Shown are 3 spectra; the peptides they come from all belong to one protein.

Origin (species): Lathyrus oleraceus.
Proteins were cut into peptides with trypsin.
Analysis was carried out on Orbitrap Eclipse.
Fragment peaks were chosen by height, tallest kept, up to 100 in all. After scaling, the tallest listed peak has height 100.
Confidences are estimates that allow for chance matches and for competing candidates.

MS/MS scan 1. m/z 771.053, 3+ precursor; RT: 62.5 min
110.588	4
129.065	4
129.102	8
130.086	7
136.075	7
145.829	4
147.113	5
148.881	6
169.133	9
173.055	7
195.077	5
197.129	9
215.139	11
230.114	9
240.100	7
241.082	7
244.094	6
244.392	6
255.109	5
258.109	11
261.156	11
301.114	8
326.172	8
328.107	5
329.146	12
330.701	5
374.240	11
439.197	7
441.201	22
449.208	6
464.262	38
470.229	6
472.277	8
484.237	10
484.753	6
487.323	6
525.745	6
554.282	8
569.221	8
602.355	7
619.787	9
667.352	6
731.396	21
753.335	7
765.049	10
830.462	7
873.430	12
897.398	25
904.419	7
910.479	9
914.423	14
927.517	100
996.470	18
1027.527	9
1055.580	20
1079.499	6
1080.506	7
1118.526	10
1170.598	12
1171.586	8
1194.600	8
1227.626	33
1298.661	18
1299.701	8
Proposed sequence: QEAQEKAEVAGN(+0.98)GAPVEDILNK
Chance of being right: 99%
Peak annotations: 927.517 = y8, 464.262 = y8(2+), 1227.626 = y12, 897.398 = b8-NH3, 441.201 = PVED internal, 731.396 = y6, 1055.580 = y10, 1298.661 = y13, 996.470 = b9-NH3, 914.423 = b8, 1170.598 = y11, 329.146 = b3, 258.109 = b2, 261.156 = y2, 374.240 = y3, 765.049 = parent-H2O(3+), 230.114 = a2, 169.133 = PV-CO internal, 197.129 = PV internal, 619.787 = b12-H2O(2+), 1027.527 = y20(2+), 554.282 = PVEDI internal, 301.114 = AGN(+0.98)G internal, 569.221 = b5-NH3, 326.172 = PVE internal, 129.102 = y1-H2O, 130.086 = y1-NH3, 173.055 = GN(+0.98) internal, 830.462 = y7, 241.082 = b2-NH3, 439.197 = b4-H2O, 602.355 = y5, 240.100 = b2-H2O, 487.323 = y4, 244.094 = AGN(+0.98) internal, 147.113 = y1, 129.065 = AG internal

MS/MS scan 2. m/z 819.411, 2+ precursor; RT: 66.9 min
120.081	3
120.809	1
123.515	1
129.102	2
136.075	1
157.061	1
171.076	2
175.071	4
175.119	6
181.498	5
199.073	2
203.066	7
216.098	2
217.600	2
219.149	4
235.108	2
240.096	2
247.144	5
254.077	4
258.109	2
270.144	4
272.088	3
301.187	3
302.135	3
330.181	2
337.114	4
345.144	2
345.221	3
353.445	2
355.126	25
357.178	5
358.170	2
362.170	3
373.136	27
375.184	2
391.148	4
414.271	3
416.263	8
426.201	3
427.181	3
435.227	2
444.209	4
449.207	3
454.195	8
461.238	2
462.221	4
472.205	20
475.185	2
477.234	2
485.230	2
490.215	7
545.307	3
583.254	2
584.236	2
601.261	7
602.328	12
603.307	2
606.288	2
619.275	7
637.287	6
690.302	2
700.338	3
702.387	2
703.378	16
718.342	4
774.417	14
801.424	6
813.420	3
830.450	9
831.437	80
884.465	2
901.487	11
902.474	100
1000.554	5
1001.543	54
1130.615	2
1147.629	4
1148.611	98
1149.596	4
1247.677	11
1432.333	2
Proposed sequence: DSSTVFVAGATGQ(+0.98)AGIR
Chance of being right: 99%
Peak annotations: 902.474 = y10, 1148.611 = y12, 831.437 = y9, 1001.543 = y11, 373.136 = b4-H2O, 472.205 = b5-H2O, 703.378 = y7, 774.417 = y8, 602.328 = y6, 1247.677 = y13, 416.263 = y4, 490.215 = b5, 619.275 = b6-H2O, 203.066 = b2, 637.287 = b6, 175.119 = y1, 247.144 = VF internal, 462.221 = a5, 391.148 = b4, 175.071 = a2, 718.342 = b7-H2O, 219.149 = VF-CO internal, 120.081 = imm F, 813.420 = y9-H2O, 545.307 = y5, 272.088 = b3-H2O, 884.465 = y10-H2O, 258.109 = GQ(+0.98)A internal, 435.227 = STVF internal

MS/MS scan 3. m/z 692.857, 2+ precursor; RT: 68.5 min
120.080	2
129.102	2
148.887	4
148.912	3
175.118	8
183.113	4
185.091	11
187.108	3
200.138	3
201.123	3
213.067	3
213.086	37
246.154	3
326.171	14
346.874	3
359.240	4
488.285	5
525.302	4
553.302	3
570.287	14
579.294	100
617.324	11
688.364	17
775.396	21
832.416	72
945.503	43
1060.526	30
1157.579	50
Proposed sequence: AGVPDLGSAQ(+0.98)ELAR
Chance of being right: 99%
Peak annotations: 579.294 = y11(2+), 832.416 = y8, 1157.579 = y11, 945.503 = y9, 213.086 = PD internal, 1060.526 = y10, 775.396 = y7, 688.364 = y6, 326.171 = PDL internal, 570.287 = y11-H2O(2+), 617.324 = y5, 185.091 = PD-CO internal, 175.118 = y1, 488.285 = y4, 359.240 = y3, 525.302 = a6, 553.302 = b6, 200.138 = a3, 246.154 = y2

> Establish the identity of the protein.
NAD(P)-binding domain-containing protein (KIW84_075688, A0A9D4ZZT6, Pisum sativum).

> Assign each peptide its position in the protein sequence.
DSSTVFVAGATGQAGIR (107-123), AGVPDLGSAQELAR (137-150), QEAQEKAEVAGNGAPVEDILNK (386-407).

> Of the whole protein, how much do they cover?
Of the 503 residues in the protein, the peptides cover 53, or 11%.